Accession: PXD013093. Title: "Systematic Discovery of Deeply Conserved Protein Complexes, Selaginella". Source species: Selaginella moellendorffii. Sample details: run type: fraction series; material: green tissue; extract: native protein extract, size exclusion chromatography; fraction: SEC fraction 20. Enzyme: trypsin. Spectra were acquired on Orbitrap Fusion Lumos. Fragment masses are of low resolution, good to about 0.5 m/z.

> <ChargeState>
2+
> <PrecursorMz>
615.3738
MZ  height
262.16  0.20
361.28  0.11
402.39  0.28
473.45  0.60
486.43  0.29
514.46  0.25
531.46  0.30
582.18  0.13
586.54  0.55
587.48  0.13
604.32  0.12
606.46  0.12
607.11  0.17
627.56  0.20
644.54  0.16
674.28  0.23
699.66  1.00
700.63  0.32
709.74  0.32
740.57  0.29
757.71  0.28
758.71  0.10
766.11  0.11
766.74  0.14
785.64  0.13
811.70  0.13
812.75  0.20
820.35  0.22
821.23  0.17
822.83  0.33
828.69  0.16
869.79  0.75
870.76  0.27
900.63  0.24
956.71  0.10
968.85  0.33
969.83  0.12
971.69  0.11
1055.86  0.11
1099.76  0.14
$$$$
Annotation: 262.16 b2; 361.28 b3; 402.39 y3; 473.45 y4; 514.46 b5-NH3; 531.46 b5; 586.54 y5; 587.48 y5 isotope; 606.46 precursor-H2O 2+; 627.56 b6-NH3; 644.54 b6; 699.66 y6; 700.63 y6 isotope; 740.57 b7-NH3; 757.71 b7; 758.71 b7 isotope; 811.70 b8-NH3; 812.75 y7; 828.69 b8; 869.79 y8; 870.76 y8 isotope; 956.71 b9; 968.85 y9; 969.83 y9 isotope; 1055.86 b10
Call: FNVGILLAQVR
Probability correct: 0.99
PTMs: none | Explained intensity: 71% | Measured neutral mass: 1228.733 Da